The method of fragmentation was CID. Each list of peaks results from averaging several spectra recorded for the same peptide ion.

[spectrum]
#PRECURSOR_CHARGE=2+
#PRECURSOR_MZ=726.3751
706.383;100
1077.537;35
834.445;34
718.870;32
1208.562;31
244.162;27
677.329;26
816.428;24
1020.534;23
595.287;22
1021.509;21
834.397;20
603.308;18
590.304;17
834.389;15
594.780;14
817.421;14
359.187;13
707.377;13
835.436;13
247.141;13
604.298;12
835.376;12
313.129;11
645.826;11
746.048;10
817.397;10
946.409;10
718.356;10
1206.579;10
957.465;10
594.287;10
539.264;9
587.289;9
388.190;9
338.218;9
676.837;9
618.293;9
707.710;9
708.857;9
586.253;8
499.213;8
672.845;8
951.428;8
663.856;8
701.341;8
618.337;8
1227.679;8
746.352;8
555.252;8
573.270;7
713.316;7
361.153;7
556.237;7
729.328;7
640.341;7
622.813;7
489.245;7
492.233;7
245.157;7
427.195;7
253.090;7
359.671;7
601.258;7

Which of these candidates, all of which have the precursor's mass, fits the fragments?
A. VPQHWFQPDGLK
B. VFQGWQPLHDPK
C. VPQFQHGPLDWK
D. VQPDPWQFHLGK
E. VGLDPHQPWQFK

B, i.e. VFQGWQPLHDPK. The counts of b and y ions that match are 2 for A, 13 for B, 1 for C, 1 for D and 1 for E.

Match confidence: very strong, 99%
Peak identities:
- 244.162: y2
- 247.141: b2
- 253.090: int. HD
- 359.187: y3
- 539.264: y9^2+
- 590.304: a5
- 594.287: y10-H2O^2+
- 594.780: y10-NH3^2+
- 601.258: b5-NH3
- 603.308: y10^2+
- 618.293: b5
- 676.837: y11^2+
- 706.383: y6
- 707.377: y6 iso1
- 718.356: a6
- 729.328: b6-NH3
- 746.352: b6
- 816.428: y7-H2O
- 817.421: y7-NH3
- 834.445: y7
- 835.436: y7 iso1
- 1020.534: y8
- 1077.537: y9
- 1208.562: b10